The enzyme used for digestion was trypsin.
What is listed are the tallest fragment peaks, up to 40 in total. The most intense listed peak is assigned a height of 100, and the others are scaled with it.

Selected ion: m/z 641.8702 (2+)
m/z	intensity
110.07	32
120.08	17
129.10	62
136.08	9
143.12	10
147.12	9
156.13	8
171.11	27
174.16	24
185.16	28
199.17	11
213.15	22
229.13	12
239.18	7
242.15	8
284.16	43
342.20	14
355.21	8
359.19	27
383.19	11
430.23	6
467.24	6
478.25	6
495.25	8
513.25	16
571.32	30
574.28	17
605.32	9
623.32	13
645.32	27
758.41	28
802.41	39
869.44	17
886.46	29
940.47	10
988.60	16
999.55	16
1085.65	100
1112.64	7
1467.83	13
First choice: VALIQLAGSAPDK
Confidence: 99%
Not ruled out: none close
Elemental formula: C57H99N15O18 | Calculated mass: 1281.7293 Da | Precursor mass error: -2.7 ppm | Backbone bonds with an ion: 8 of 12 | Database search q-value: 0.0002
Identified fragments: {"y1-H2O+": 129.10, "a2+": 143.12, "b2+": 171.11, "int LAG": 242.15, "y3+": 359.19, "y4+": 430.23, "y6+": 574.28, "y7+": 645.32, "y8+": 758.41, "y9-NH3+": 869.44, "y9+": 886.46, "y10+": 999.55, "y11+": 1112.64}